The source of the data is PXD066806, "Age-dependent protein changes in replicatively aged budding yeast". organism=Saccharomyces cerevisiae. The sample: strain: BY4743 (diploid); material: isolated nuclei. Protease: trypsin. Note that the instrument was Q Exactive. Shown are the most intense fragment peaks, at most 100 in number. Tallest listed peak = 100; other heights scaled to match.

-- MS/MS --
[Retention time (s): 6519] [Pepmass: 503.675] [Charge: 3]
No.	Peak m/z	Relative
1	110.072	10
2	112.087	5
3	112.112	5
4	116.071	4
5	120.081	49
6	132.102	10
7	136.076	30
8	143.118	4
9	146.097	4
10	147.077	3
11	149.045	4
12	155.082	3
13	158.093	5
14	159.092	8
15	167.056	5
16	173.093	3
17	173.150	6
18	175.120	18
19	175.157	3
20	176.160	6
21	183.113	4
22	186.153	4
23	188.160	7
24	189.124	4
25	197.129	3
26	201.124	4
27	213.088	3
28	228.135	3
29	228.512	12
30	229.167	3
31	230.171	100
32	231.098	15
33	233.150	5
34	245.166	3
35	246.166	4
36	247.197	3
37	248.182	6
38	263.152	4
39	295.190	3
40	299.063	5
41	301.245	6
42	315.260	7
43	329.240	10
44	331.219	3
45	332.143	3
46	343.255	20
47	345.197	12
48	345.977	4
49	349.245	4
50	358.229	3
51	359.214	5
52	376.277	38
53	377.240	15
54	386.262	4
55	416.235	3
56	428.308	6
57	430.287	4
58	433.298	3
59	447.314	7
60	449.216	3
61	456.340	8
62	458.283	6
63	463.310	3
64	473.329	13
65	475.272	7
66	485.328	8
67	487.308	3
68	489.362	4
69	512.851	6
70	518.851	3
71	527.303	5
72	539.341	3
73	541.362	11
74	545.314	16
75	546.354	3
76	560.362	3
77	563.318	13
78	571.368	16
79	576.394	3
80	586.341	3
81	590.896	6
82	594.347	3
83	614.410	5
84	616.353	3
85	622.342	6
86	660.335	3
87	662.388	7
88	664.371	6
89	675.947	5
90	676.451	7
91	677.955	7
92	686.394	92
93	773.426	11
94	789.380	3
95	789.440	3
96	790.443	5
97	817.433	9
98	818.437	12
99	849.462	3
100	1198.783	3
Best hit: [+229.1629]-VVGPPK[+229.1629]PK[+229.1629] (prob. 90%)
Mods: a TMT 6/10/11-plex tag on the N-terminus, a TMT 6/10/11-plex tag on K6 and a TMT 6/10/11-plex tag on K8
Calculated monoisotopic mass: 1508.0059 Da
Explained intensity: 24%
Neutral mass: 1508.003 Da
Identified fragments: [(230.171, "tag ion"), (301.245, "a1"), (329.240, "b1"), (376.277, "y1"), (428.308, "b2"), (473.329, "y2"), (485.328, "b3"), (512.851, "y5(2+)"), (518.851, "b6(2+)"), (541.362, "y6(2+)"), (590.896, "y7(2+)")]